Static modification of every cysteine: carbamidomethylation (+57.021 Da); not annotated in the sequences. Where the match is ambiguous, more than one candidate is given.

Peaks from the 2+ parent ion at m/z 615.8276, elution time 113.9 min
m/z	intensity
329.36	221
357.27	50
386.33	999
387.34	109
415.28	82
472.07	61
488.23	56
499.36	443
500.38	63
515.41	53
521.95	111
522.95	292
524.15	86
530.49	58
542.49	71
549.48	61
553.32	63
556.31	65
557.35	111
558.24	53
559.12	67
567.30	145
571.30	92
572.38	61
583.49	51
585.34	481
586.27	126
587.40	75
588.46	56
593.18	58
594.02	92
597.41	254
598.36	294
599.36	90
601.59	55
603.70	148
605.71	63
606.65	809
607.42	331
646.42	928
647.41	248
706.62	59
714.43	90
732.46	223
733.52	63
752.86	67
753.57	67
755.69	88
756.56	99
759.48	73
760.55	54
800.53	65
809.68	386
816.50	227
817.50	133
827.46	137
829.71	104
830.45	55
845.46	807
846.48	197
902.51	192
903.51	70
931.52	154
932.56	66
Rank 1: GELN(deam)GIFLGPGR
ID confidence: very high, 98%
Elemental formula: C55H87N15O17 | Monoisotopic mass: 1229.6404 Da | Explained intensity: 67% | Bonds covered: 8 of 11 | Measured neutral mass: 1229.641 Da | Stretches of unproven order: G1-E2, P10-R12
Annotation: 329.36: y3; 386.33: y4; 387.34: y4 iso1; 415.28: b4; 499.36: y5; 500.38: y5 iso1; 522.95: y10(2+); 557.35: a6; 567.30: b6-18; 585.34: b6; 586.27: b6 iso1; 606.65: precursor-18(2+); 646.42: y6; 647.41: y6 iso1; 714.43: b7-18; 732.46: b7; 733.52: b7 iso1; 759.48: y7; 816.50: y8; 817.50: y8 iso1; 827.46: b8-18; 845.46: b8; 846.48: b8 iso1; 902.51: b9; 903.51: b9 iso1; 931.52: y9; 932.56: y9 iso1

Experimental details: The sample was sourced from Magallana gigas. Conditions of this sample: material: gill mitochondria; extract: phosphoprotein-enriched mitochondrial proteins. The digesting enzyme was trypsin. Fragmentation: CID. Low-resolution MS/MS; allow 0.5 m/z on fragment masses.